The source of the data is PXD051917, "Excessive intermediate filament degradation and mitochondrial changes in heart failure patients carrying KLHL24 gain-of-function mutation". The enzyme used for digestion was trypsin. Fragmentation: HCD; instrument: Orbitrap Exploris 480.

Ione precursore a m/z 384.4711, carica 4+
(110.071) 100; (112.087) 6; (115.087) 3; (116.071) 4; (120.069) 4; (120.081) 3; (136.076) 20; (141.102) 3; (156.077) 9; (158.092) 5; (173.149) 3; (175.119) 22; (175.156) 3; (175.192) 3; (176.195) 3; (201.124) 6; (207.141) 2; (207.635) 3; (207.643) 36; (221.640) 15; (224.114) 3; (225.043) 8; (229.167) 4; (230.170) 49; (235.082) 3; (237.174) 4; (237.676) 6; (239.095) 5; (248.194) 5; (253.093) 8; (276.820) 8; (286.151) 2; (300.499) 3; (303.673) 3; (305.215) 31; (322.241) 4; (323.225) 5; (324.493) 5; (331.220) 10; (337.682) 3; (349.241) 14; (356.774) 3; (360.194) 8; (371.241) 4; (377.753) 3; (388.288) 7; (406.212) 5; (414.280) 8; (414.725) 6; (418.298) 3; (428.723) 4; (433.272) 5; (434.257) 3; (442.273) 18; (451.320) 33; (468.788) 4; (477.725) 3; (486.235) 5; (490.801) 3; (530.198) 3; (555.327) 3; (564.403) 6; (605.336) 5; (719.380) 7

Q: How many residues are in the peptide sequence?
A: 7 residues long.

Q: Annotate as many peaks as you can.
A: 110.071: Imm-H, 136.076: Imm-Y, 221.640: b1 2+, 253.093: int. HD, 286.151: b4 3+, 305.215: cleaved tag, 324.493: b5 3+, 360.194: b3 2+, 414.280: a1, 428.723: b4 2+, 442.273: b1, 451.320: y1, 477.725: b5-NH3 2+, 486.235: b5 2+, 530.198: int. YNHD, 564.403: y2, 605.336: b2, 719.380: b3

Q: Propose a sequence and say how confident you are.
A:
#1 [TMTpro]-HYNHDLK[TMTpro] (confidence 99%)

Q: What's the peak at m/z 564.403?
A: m/z: 564.403 | Ion: y2 | Description: the last 2 residues (LK), charge 1+

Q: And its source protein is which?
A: Fibroleukin (FGL2, Q14314), residues 348 to 354.

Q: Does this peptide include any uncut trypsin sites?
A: Zero.